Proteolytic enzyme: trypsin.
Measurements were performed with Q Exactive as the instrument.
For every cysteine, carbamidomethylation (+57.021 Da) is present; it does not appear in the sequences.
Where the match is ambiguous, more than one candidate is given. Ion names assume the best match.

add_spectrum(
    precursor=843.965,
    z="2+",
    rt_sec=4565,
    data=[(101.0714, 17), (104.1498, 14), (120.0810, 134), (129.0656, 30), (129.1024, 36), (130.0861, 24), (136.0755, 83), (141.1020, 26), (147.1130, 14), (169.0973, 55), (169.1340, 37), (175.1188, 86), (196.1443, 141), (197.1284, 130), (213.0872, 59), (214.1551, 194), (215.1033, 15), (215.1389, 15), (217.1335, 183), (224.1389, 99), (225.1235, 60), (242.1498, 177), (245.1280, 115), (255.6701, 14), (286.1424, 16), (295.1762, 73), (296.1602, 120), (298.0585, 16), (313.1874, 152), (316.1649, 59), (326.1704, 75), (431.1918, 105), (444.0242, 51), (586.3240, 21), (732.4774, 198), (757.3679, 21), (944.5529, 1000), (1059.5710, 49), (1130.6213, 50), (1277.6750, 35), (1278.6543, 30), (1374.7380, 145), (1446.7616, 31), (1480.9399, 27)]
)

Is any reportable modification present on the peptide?
No modification to report.

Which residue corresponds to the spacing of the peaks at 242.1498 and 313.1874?
Gap: 71.0376 | Match: alanine (A) | Residue mass: 71.0371

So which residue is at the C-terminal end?
Arginine (R)

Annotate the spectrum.
y1 +R (175.1188); y6 (732.4774); y8 +PD (944.5529); y9 +D (1059.5710); y10 +A (1130.6213); y11 +F (1277.6750); y12 +P (1374.7380); b2 +QL (242.1498); b3 +A (313.1874); b2-H2O (224.1389); b2-NH3 (225.1235); b3-H2O (295.1762); b3-NH3 (296.1602); a1 (101.0714); a2 (214.1551); internal-AP-CO (141.1020); internal-AP (169.0973); internal-DP (213.0872); internal-PF-CO (217.1335); internal-PF (245.1280); internal-APF (316.1649); internal-PDL (326.1704); internal-PFAD (431.1918); internal-PDLIF (586.3240); imm(F) (120.0810)

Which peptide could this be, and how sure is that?
QLAPFADPDLIFIAR
Probability correct: 99%
Next best: nothing close

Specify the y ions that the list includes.
y1, y6, y8, y9, y10, y11 and y12.